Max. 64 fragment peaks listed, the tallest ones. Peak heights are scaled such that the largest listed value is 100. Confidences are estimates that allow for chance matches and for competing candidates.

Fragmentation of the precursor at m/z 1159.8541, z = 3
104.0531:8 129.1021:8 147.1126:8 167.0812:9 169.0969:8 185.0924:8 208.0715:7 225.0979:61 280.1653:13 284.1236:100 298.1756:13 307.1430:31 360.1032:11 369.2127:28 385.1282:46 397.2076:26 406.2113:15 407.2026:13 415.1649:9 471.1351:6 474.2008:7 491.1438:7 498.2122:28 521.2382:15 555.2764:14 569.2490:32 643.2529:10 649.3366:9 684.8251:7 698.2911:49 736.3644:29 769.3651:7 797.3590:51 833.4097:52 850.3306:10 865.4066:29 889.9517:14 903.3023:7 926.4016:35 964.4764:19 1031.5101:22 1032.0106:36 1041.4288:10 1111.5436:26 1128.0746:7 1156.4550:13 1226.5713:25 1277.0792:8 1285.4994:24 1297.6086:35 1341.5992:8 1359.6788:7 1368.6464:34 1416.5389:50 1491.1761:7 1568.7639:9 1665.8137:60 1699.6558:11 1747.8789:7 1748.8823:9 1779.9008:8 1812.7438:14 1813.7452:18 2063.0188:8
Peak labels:
internal PAD: 284.1236
b2: 225.0979
y15: 1665.8137
y15++: 833.4097
b7: 797.3590
b12: 1416.5389
b6: 698.2911
b3: 385.1282
y19++ isotope: 1032.0106
y11: 1297.6086
b8: 926.4016
y12: 1368.6464
b5: 569.2490
y2: 307.1430
y7: 865.4066
y6: 736.3644
internal PSLA: 369.2127
b4: 498.2122
y9: 1111.5436
internal PADL: 397.2076
y10: 1226.5713
b11: 1285.4994
y19++: 1031.5101
y8: 964.4764
b16 isotope: 1813.7452
y4: 521.2382
y3: 406.2113
internal PSLAAD: 555.2764
y16++: 889.9517
b16: 1812.7438
internal LPS: 298.1756
b10: 1156.4550
internal LPS-H2O: 280.1653
internal EN(deam)D: 360.1032
b15: 1699.6558
b11++: 643.2529
b15++: 850.3306
b9: 1041.4288
y14: 1568.7639
internal MPAD: 415.1649
y5: 649.3366
internal PS-H2O: 167.0812
internal PS: 185.0924
y1: 147.1126
internal PA: 169.0969
immonium M: 104.0531
y1-H2O: 129.1021
a7: 769.3651
internal N(deam)DEM: 491.1438
internal C(cam)IAE: 474.2008
y12++: 684.8251
Sequence: SHC(cam)IAEVEN(deam)DEMPADLPSLAADFVESKDVC(cam)K, 99%
Modified residues: carbamidomethylation on C3, deamidation on N9 and carbamidomethylation on C30; Formula: C146H229N37O55S3; Theoretical neutral mass: 3476.5422 Da; Precursor error: -0.5 ppm; Backbone bonds with an ion: 26 of 30; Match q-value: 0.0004; Taxon: Homo sapiens; Precursor neutral mass: 3476.540 Da; Residues whose order the peaks leave open: S1-H2, P13-D15, S18-L19

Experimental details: Sampled organism(s): Homo sapiens. Sample details: material: right atrium biopsy; clinical group: mitral valve regurgitation; fraction: 4. Digestion was done with trypsin. The mass spectrometer used was Q Exactive, with HCD as the fragmentation method.